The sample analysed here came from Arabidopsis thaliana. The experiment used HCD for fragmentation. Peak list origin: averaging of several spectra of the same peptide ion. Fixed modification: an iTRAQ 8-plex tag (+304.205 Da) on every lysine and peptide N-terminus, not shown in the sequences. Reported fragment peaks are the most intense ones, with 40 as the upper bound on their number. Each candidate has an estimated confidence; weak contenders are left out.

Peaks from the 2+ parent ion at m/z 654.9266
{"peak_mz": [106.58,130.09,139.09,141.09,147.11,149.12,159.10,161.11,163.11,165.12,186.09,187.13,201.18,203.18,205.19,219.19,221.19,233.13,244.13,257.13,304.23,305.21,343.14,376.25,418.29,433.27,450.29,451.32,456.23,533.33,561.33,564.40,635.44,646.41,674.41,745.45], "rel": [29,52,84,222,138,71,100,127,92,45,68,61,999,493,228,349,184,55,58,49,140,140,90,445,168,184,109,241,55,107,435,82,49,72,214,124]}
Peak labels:
y1 451.32
y2 564.40
y3 635.44
b1 376.25
b2 433.27
b3 561.33
b4 674.41
b5 745.45
a3 533.33
parent-NH3^2 646.41
cleaved tag 305.21
What it could be:
1. AGQLALK	0.99
Formula: C45[13C]14H105N15[15N]2O15; Calculated mass: 1307.8386 Da; Explained intensity: 34%; Organism: Arabidopsis thaliana; Residues the ladder does not order: none